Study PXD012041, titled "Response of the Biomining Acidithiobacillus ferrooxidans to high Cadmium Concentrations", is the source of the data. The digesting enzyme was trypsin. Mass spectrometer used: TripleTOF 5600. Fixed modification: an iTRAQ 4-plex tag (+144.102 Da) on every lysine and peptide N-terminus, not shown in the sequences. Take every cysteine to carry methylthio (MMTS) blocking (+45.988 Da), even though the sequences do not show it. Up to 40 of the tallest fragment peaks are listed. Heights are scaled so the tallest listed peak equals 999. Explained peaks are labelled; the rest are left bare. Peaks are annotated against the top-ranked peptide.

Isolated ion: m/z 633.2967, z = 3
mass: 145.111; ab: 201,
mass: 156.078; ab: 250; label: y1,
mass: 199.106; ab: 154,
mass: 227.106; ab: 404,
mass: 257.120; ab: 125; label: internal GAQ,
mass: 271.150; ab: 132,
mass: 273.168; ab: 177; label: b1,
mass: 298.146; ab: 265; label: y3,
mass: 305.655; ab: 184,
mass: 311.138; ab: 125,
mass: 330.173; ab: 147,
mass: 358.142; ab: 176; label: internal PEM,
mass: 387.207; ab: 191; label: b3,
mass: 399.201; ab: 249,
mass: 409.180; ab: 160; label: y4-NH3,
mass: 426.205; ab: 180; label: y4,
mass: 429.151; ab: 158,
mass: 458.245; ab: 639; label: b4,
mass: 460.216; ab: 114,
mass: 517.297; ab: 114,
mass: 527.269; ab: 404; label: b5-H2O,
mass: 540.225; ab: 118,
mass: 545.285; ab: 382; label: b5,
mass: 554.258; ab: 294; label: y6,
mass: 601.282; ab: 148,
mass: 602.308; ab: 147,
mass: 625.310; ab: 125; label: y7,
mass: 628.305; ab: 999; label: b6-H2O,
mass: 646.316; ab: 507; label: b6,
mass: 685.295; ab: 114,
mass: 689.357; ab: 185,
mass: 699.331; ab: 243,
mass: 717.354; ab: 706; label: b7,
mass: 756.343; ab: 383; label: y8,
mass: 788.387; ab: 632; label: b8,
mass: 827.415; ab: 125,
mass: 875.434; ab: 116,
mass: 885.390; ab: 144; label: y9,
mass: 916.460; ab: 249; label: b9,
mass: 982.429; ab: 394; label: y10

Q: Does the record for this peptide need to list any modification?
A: No modifications to list.

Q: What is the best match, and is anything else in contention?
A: {"QGGASTAAQPEMAGAQAAH": "confident, 99%"}

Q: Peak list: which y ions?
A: y1, y3, y4, y6, y7, y8, y9 and y10.

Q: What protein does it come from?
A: Iron-sulfur cluster assembly scaffold protein IscU (DN052_04290, A0A2W1KK90), residues 125 to 143.